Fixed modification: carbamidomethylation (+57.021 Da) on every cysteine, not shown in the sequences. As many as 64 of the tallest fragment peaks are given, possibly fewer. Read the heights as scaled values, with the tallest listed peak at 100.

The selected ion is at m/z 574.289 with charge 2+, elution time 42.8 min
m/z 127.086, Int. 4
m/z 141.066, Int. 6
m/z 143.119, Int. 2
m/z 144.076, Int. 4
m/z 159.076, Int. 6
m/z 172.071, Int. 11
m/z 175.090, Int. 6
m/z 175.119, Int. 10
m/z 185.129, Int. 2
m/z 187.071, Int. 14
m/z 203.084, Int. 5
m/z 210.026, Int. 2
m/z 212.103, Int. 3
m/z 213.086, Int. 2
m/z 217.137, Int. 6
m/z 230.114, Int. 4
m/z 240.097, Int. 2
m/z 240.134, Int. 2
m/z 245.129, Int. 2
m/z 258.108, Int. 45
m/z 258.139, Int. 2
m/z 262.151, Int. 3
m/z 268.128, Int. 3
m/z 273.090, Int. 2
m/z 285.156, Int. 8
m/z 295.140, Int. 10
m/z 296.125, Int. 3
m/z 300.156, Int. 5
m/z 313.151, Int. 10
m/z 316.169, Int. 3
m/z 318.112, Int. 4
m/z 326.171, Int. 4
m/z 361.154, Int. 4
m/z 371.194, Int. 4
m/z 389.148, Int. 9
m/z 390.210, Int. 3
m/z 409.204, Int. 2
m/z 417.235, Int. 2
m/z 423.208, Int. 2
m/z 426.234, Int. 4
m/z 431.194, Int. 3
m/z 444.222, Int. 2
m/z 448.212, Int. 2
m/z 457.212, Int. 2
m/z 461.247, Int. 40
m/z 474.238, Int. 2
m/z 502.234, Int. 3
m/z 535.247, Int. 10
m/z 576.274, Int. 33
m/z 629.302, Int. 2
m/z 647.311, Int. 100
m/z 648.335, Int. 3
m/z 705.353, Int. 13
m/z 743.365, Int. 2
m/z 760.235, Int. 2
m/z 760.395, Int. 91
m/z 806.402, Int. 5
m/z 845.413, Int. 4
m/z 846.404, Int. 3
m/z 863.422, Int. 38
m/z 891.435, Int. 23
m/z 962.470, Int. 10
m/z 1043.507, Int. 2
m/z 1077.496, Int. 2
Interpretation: NGIGTGISASDR, probability 0.99
Elemental formula: C45H78N16O19
Theoretical neutral mass: 1146.5629 Da
Intensity explained: 18%
Cleavages seen: 8 of 11
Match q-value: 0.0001
Protein's organism: Mycobacterium tuberculosis
Precursor neutral mass: 1146.563 Da
Explained peaks: y1 +R = 175.119 | y4 +ASD = 448.212 | y5 +S = 535.247 | y6 +I = 648.335 | y7 +G = 705.353 | y8 +T = 806.402 | y9 +G = 863.422 | b2 +NG = 172.071 | b3 +I = 285.156 | y9-H2O = 845.413 | y9-H2O 2+ = 423.208 | b3-NH3 = 268.128 | a2 = 144.076
Likely co-fragmented peptide: ADAMLADAQSR, charge 2, m/z 574.77; its peaks: b2 = 187.071 | b3 = 258.108 | y2 = 262.151 | b4 = 389.148 | y3 = 390.210 | y4 = 461.247 | b5 = 502.234 | y5 = 576.274 | y6 = 647.311 | y7 = 760.395 | y8 = 891.435 | y9 = 962.470 | y10 = 1077.496

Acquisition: The sample analysed here came from Mycobacterium tuberculosis H37Rv. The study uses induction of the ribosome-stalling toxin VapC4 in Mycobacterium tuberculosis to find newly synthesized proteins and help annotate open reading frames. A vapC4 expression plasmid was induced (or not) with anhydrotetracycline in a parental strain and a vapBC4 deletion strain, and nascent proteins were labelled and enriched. Cleavage enzyme: trypsin. These spectra were measured on Orbitrap Eclipse.